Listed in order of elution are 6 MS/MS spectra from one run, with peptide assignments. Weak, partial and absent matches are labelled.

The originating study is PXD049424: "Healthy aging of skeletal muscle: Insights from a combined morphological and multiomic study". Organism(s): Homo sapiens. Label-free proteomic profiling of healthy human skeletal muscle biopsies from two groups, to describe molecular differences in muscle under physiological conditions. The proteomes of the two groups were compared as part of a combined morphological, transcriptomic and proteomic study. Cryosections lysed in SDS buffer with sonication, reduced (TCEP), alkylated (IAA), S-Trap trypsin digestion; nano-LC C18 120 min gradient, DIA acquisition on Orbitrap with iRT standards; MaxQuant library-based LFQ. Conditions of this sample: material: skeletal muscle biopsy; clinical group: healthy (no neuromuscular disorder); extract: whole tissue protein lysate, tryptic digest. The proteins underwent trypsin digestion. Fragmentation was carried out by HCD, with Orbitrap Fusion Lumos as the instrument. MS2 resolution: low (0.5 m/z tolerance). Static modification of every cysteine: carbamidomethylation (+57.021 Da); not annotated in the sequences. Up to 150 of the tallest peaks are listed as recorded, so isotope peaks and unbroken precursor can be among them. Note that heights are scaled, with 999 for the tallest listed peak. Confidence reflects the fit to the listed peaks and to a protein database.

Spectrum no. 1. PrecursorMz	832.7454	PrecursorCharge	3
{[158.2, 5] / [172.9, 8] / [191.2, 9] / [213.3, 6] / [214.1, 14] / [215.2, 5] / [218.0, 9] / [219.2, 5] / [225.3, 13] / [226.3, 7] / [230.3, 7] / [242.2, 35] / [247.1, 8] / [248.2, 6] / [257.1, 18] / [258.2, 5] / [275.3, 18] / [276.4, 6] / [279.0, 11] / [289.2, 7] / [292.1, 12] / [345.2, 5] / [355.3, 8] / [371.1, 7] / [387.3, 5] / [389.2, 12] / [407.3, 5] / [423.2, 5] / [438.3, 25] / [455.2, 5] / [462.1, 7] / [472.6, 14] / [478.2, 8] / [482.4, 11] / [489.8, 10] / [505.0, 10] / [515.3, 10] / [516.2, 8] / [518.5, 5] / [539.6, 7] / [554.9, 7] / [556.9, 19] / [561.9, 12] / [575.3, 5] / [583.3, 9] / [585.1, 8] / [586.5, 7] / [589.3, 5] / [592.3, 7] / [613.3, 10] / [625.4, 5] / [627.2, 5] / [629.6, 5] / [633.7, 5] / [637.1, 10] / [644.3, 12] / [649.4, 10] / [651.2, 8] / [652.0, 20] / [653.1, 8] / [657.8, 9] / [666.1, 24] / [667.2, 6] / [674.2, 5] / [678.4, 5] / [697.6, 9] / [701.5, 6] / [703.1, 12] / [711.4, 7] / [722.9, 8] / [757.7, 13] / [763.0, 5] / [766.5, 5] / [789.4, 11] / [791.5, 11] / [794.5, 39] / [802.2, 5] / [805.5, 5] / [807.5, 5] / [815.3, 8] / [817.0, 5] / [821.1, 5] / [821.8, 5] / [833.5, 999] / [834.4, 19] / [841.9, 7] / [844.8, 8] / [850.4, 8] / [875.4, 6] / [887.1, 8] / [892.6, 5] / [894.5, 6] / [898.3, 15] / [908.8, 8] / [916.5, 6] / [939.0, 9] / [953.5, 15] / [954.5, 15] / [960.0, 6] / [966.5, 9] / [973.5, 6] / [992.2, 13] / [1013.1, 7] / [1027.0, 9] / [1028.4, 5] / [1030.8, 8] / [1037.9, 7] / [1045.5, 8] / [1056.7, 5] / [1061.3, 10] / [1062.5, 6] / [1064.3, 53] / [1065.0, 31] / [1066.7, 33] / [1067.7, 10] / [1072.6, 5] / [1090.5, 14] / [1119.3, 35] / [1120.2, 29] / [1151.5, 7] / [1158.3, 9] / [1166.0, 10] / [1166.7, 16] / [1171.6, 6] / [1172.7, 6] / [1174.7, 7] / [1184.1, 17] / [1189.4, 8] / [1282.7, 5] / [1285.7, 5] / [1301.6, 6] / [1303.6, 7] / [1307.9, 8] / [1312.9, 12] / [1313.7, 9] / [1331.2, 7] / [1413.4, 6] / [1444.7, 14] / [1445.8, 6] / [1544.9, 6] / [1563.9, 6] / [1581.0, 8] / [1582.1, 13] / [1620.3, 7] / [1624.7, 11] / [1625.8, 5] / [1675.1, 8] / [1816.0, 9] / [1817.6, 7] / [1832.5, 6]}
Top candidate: LQQFFNHHMFVLEQ(+0.98)EEYKK
Confidence: 45%
Alternative assignments: LQQFFNHHMFVLEQEEYKK with an M+1 precursor (prob. 35%); another sequence or form (prob. 20%)
Fragment assignments for the leading candidate: 275.3 y2 | 438.3 y3 | 954.5 y7 | 1166.7 y9 | 1444.7 y11 | 722.9 y11++ | 791.5 y12++ | 1064.3 y16++ | 242.2 b2 | 592.3 b9++ | 666.1 b10++ | 678.4 y5-H2O | 807.5 y6-H2O | 1119.3 y17-H2O++ | 1445.8 y11 M+1

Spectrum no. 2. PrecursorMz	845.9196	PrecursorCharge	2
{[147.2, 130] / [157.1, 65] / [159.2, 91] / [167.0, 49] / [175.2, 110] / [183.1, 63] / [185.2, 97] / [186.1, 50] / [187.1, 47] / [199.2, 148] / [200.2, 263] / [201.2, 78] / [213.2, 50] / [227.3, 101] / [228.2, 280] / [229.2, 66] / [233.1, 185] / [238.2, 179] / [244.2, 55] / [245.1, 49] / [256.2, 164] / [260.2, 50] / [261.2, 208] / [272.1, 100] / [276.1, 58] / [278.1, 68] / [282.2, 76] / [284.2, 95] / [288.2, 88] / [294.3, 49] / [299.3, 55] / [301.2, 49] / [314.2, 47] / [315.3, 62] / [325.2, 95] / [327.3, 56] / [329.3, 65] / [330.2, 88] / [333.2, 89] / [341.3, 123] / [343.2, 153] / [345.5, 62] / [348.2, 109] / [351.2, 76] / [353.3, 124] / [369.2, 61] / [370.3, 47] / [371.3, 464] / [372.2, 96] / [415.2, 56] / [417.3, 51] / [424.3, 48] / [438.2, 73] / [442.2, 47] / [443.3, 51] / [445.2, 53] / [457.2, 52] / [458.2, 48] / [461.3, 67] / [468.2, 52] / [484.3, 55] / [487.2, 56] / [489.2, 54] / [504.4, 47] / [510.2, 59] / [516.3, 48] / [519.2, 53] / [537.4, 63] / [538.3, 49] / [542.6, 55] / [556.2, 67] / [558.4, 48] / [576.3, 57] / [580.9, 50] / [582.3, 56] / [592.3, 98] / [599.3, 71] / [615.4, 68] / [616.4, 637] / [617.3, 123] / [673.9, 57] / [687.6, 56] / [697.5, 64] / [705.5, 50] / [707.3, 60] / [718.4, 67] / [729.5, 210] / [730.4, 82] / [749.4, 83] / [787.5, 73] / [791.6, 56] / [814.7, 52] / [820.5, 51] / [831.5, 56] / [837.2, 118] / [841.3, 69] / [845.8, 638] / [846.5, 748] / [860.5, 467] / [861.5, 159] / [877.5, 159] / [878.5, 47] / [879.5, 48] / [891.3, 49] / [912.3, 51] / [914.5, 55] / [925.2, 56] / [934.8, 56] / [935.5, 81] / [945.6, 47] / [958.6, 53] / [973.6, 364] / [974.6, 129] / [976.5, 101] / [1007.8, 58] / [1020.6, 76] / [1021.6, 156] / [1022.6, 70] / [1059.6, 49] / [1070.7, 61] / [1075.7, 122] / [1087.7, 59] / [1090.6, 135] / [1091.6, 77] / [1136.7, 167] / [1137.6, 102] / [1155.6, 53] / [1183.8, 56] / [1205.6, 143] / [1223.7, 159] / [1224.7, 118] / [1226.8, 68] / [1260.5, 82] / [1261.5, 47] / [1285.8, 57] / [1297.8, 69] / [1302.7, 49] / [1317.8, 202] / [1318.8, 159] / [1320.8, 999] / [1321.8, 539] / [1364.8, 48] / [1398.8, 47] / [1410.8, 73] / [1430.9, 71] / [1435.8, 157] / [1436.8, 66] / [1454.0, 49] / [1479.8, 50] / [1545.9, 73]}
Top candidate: (+27.99)-KVDPSYLMLPGESAR
Confidence: 80%
Alternative assignments: K(+27.99)VDPSYLMLPGESAR (prob. 5%)
Fragment assignments for the leading candidate: 175.2 y1 | 333.2 y3 | 616.4 y6 | 729.5 y7 | 860.5 y8 | 973.6 y9 | 1136.7 y10 | 1223.7 y11 | 1320.8 y12 | 1435.8 y13 | 157.1 b1 | 256.2 b2 | 371.3 b3 | 718.4 b6 | 831.5 b7 | 1075.7 b9 | 315.3 y3-H2O | 1205.6 y11-H2O | 1302.7 y12-H2O | 238.2 b2-H2O | 353.3 b3-H2O | 537.4 b5-H2O | 1155.6 b10-NH3 | 343.2 a3 | 228.2 a2 or y2-H2O | 837.2 precursor-H2O++ | 372.2 b3 M+1 | 617.3 y6 M+1 | 730.4 y7 M+1 | 861.5 y8 M+1 | 974.6 y9 M+1 | 1137.6 y10 M+1 | 1224.7 y11 M+1 | 1321.8 y12 M+1 | 1436.8 y13 M+1

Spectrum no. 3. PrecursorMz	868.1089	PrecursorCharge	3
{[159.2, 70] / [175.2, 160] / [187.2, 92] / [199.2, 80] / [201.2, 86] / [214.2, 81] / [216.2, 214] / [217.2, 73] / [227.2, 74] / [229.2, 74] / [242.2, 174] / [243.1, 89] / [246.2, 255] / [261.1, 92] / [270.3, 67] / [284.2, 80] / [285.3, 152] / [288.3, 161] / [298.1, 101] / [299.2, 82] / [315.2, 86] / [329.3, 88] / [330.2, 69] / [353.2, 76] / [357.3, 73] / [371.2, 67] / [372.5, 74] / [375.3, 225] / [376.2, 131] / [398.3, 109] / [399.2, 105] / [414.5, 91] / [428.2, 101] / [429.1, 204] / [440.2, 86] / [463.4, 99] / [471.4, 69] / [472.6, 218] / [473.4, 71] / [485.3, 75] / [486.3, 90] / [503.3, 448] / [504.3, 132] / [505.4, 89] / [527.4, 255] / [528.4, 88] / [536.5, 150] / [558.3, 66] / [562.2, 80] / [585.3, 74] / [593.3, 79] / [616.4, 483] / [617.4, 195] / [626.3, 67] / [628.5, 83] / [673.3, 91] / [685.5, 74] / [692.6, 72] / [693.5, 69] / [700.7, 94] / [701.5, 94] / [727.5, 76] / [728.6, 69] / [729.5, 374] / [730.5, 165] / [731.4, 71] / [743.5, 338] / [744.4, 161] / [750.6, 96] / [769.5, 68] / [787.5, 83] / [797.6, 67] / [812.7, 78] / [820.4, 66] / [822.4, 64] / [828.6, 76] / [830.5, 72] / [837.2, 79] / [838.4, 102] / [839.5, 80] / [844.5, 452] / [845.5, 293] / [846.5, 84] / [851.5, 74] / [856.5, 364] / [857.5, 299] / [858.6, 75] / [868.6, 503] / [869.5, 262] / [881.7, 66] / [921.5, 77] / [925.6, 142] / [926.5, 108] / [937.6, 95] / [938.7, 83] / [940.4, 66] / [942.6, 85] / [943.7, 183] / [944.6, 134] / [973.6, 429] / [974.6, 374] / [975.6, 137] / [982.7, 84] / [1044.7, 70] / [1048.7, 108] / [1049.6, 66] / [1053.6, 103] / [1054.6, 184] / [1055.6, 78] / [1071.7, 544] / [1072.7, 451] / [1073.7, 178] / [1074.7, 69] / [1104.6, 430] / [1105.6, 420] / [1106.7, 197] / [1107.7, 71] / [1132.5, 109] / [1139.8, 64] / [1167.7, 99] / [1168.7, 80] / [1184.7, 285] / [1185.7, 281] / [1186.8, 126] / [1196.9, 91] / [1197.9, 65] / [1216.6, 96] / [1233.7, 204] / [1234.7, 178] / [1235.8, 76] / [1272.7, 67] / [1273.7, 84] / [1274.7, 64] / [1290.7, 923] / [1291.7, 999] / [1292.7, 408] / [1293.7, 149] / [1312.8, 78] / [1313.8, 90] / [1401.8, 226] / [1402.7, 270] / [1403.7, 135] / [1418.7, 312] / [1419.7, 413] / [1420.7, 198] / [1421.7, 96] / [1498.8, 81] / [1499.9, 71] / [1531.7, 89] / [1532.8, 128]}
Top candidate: KK(+27.99)LETDISQIQGEMEDIIQEAR
Confidence: 50%
Alternative assignments: K(+27.99)KLETDISQIQGEMEDIIQEAR (prob. 30%); (+27.99)-KKLETDISQIQGEMEDIIQEAR (prob. 5%)
Fragment assignments for the leading candidate: 175.2 y1 | 246.2 y2 | 375.3 y3 | 503.3 y4 | 616.4 y5 | 729.5 y6 | 844.5 y7 | 973.6 y8 | 1104.6 y9 | 1233.7 y10 | 1290.7 y11 | 1418.7 y12 | 1531.7 y13 | 830.5 y14++ | 285.3 b2 | 527.4 b4 | 628.5 b5 | 743.5 b6 | 372.5 b6++ | 856.5 b7 | 429.1 b7++ | 943.7 b8 | 472.6 b8++ | 1071.7 b9 | 536.5 b9++ | 1184.7 b10 | 1312.8 b11 | 685.5 b12++ | 1498.8 b13 | 937.6 b16++ | 229.2 y2-NH3 | 357.3 y3-H2O | 485.3 y4-H2O | 486.3 y4-NH3 | 1216.6 y10-NH3 | 1272.7 y11-H2O | 1401.8 y12-NH3 | 921.5 y16-H2O++ | 925.6 b8-H2O | 1053.6 b9-H2O | 1167.7 b10-NH3 | 828.6 a7 | 504.3 y4 M+1 | 528.4 b4 M+1 | 617.4 y5 M+1 | 730.5 y6 M+1 | 744.4 b6 M+1 | 845.5 y7 M+1 | 944.6 b8 M+1 | 1072.7 b9 M+1 | 1168.7 b10-NH3 M+1 | 1234.7 y10 M+1 | 1499.9 b13 M+1

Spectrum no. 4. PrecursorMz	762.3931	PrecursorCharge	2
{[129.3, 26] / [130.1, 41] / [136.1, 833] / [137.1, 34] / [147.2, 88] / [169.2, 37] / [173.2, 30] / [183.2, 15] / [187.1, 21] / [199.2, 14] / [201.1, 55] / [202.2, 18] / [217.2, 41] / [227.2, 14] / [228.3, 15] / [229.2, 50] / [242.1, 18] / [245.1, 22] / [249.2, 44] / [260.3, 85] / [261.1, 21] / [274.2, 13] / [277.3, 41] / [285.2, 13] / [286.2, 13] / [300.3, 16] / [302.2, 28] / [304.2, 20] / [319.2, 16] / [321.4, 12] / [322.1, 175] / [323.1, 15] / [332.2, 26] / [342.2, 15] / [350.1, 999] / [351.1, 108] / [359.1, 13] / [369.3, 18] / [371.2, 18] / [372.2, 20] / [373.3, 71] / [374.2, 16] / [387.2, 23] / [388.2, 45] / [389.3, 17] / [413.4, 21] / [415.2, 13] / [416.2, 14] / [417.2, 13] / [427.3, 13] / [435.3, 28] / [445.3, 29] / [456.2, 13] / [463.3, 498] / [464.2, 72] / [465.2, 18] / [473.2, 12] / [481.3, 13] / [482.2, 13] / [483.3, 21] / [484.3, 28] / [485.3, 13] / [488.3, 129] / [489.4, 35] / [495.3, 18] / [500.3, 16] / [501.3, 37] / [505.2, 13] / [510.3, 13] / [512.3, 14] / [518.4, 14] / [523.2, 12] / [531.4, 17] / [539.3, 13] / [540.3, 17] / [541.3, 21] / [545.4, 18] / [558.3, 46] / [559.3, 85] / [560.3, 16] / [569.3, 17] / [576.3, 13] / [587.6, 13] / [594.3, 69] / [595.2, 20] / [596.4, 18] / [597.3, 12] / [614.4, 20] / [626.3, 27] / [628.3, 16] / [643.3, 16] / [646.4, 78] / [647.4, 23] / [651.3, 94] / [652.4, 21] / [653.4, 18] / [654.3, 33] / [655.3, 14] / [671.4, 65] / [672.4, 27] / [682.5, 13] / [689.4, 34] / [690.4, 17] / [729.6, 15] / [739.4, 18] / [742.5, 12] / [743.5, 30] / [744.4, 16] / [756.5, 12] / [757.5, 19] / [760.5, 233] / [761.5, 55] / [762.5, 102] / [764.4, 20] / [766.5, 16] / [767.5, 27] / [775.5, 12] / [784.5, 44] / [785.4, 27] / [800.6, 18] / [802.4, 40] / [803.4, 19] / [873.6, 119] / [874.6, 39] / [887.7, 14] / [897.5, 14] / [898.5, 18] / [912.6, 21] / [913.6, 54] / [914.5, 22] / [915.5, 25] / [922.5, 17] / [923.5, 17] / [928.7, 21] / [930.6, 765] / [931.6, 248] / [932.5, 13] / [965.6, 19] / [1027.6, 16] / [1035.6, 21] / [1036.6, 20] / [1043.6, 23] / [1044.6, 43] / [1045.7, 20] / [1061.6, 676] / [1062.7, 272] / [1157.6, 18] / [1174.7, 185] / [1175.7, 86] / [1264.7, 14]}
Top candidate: (+27.99)-SAYLMGLNSADLLK
Confidence: 85%
Alternative assignments: another sequence or form (prob. 15%)
Monoisotopic mass: 1522.7701 Da; Bond coverage: 11 of 13; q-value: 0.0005
Fragment assignments: 147.2 y1 | 260.3 y2 | 373.3 y3 | 488.3 y4 | 559.3 y5 | 646.4 y6 | 873.6 y8 | 930.6 y9 | 1061.6 y10 | 1174.7 y11 | 187.1 b2 | 350.1 b3 | 463.3 b4 | 594.3 b5 | 651.3 b6 | 130.1 y1-NH3 | 743.5 y7-NH3 | 912.6 y9-H2O | 913.6 y9-NH3 | 1043.6 y10-H2O | 1044.6 y10-NH3 | 169.2 b2-H2O | 332.2 b3-H2O | 445.3 b4-H2O | 322.1 a3 | 435.3 a4 | 136.1 imm. Y | 351.1 b3 M+1 | 374.2 y3 M+1 | 464.2 b4 M+1 | 489.4 y4 M+1 | 560.3 y5 M+1 | 595.2 b5 M+1 | 647.4 y6 M+1 | 652.4 b6 M+1 | 744.4 y7-NH3 M+1 | 874.6 y8 M+1 | 914.5 y9-NH3 M+1 | 931.6 y9 M+1 | 1045.7 y10-NH3 M+1 | 1062.7 y10 M+1 | 1175.7 y11 M+1

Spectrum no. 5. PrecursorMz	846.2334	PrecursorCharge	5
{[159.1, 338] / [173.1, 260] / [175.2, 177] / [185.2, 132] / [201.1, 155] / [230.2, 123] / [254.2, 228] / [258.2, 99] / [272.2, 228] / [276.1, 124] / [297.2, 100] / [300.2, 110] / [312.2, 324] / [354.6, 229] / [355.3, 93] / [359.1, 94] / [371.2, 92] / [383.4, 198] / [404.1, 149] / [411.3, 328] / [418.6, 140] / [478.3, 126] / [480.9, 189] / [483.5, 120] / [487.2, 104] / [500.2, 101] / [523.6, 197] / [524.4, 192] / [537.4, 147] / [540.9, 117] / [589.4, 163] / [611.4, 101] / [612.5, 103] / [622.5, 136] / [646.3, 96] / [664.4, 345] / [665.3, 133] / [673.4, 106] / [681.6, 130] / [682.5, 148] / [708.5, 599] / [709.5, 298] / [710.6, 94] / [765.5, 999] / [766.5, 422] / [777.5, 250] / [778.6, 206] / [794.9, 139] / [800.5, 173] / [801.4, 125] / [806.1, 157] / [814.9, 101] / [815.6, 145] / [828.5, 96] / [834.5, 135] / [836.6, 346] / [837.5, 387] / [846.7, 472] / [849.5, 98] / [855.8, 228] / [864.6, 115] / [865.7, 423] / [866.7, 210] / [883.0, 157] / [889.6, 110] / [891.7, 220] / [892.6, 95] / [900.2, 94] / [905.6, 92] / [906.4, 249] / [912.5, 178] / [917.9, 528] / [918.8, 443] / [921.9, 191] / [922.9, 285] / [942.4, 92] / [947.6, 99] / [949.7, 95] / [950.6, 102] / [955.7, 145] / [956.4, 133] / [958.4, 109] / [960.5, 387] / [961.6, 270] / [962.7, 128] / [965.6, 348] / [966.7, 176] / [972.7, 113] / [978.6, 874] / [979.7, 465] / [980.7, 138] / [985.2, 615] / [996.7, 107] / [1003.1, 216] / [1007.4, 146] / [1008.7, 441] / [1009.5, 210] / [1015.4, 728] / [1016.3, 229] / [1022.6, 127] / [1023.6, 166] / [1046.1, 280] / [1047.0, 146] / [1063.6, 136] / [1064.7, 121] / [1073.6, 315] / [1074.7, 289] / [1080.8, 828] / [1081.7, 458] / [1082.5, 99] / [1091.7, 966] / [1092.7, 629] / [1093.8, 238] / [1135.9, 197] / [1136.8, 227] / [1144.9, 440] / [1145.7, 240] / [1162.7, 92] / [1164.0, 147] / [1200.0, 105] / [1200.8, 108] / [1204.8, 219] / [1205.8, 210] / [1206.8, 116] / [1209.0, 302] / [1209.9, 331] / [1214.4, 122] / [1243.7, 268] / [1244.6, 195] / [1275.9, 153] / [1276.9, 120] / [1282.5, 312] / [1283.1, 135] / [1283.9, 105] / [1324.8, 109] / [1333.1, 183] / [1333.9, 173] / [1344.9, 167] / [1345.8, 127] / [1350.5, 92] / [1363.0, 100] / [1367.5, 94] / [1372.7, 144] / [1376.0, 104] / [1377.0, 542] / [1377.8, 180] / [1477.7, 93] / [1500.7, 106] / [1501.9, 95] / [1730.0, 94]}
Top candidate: KYSVWIGGSILASLSTFQQMWITKQ(+0.98)EYDEAGPSIVHR
Confidence: 50%
Alternative assignments: KYSVWIGGSILASLSTFQQ(+0.98)MWITKQEYDEAGPSIVHR (prob. 20%); KYSVWIGGSILASLSTFQQMWITKQEYDEAGPSIVHR with an M+1 precursor (prob. 10%); KYSVWIGGSILASLSTFQ(+0.98)QMWITKQEYDEAGPSIVHR (prob. 5%)
Fragment assignments for the leading candidate: 175.2 y1 | 312.2 y2 | 411.3 y3 | 524.4 y4 | 611.4 y5 | 708.5 y6 | 765.5 y7 | 836.6 y8 | 965.6 y9 | 483.5 y9++ | 1243.7 y11 | 1372.7 y12 | 1209.0 y20++ | 1282.5 y21++ | 1377.0 y23++ | 985.2 y25+++ | 1008.7 y26+++ | 478.3 b4 | 664.4 b5 | 777.5 b6 | 834.5 b7 | 978.6 b9 | 1091.7 b10 | 1204.8 b11 | 947.6 y9-H2O | 1073.6 b10-H2O | 1344.9 b13-H2O | 1080.8 y10 or y18++ | 159.1 imm. W | 665.3 b5 M+1 | 709.5 y6 M+1 | 766.5 y7 M+1 | 966.7 y9 M+1 | 979.7 b9 M+1 | 1092.7 b10 M+1 | 1205.8 b11 M+1 | 1244.6 y11 M+1

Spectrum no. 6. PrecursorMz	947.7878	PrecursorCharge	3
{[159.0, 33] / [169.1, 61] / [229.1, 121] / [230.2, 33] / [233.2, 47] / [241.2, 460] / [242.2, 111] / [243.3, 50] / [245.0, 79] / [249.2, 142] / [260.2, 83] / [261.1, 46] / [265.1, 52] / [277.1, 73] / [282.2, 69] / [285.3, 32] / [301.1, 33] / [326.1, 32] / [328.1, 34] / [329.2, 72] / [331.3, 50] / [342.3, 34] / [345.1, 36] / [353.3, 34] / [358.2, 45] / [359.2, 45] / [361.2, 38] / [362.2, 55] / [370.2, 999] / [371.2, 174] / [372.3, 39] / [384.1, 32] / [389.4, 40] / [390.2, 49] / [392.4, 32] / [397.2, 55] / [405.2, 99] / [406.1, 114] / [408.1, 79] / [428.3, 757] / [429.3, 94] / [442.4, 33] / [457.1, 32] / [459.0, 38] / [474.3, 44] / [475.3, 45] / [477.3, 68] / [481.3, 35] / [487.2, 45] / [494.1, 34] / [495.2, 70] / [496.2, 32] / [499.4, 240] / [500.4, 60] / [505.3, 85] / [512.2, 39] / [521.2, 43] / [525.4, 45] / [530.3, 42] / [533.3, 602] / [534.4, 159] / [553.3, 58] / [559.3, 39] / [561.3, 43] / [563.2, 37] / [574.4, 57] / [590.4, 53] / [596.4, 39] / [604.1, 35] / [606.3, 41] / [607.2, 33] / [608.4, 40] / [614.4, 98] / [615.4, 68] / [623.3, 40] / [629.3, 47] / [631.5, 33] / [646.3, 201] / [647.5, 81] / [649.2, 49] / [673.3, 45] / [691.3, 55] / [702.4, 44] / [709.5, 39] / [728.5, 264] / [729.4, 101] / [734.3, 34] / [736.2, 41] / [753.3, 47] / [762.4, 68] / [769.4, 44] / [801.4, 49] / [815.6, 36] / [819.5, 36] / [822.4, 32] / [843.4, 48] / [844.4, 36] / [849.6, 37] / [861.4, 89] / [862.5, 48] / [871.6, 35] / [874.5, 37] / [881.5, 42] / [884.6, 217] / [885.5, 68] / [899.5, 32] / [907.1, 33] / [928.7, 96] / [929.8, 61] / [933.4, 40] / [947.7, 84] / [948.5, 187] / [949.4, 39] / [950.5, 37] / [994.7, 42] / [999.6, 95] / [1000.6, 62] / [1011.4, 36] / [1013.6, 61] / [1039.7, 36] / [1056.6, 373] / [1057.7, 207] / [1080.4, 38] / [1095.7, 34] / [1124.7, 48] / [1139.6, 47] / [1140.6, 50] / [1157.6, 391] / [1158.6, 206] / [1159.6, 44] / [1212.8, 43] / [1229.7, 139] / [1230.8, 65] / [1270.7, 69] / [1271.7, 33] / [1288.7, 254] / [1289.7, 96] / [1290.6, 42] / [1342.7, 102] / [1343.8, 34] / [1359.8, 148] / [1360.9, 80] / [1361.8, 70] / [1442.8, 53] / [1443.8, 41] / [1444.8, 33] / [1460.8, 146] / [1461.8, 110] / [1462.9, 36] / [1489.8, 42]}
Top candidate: (+27.99)-IVEYLQSYDEITAMTGDGVNDAPALK
Confidence: 90%
Monoisotopic mass: 2840.3426 Da; Bond coverage: 18 of 25; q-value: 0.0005
Fragment assignments: 260.2 y2 | 331.3 y3 | 428.3 y4 | 499.4 y5 | 614.4 y6 | 728.5 y7 | 884.6 y9 | 999.6 y10 | 1056.6 y11 | 1157.6 y12 | 1288.7 y13 | 1359.8 y14 | 1460.8 y15 | 241.2 b2 | 370.2 b3 | 533.3 b4 | 646.3 b5 | 861.4 b7 | 596.4 y6-H2O | 342.3 a3 | 505.3 a4 | 371.2 b3 M+1 | 429.3 y4 M+1 | 534.4 b4 M+1 | 647.5 b5 M+1 | 729.4 y7 M+1 | 862.5 b7 M+1 | 885.5 y9 M+1 | 1000.6 y10 M+1 | 1158.6 y12 M+1 | 1289.7 y13 M+1 | 1360.9 y14 M+1 | 1461.8 y15 M+1